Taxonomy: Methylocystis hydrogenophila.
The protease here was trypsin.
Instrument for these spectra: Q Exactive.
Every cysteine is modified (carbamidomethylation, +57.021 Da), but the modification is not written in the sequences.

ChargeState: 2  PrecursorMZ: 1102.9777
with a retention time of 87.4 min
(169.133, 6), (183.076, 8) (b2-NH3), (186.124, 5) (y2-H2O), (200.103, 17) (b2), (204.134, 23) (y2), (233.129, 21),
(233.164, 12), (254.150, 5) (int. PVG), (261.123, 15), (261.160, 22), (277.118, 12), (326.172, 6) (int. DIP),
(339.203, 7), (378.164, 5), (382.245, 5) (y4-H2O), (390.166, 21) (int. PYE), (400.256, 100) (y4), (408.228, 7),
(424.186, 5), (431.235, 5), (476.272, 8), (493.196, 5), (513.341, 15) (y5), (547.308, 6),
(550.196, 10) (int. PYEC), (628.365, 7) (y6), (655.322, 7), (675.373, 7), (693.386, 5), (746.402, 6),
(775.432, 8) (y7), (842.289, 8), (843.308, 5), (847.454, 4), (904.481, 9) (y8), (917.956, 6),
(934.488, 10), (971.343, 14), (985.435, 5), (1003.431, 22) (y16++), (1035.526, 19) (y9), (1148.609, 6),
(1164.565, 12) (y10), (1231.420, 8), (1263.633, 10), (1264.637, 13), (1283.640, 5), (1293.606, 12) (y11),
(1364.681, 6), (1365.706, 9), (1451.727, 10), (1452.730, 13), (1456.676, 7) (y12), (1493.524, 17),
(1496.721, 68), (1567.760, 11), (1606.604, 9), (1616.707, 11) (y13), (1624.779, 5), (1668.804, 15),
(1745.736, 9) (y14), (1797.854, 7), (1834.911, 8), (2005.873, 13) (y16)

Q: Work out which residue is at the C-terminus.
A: Lysine, K.

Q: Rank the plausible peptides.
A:
1) AQPYECYEEMEFDIPVGK | 0.99
Apparently also in the isolation window: IFFETDSTDLTSTAQATLDK (2+, m/z 1102.53): b2 261.160, b3 408.228, y4 476.272, y5 547.308, y6 675.373, y7 746.402, y8 847.454, y9 934.488, y14 1451.727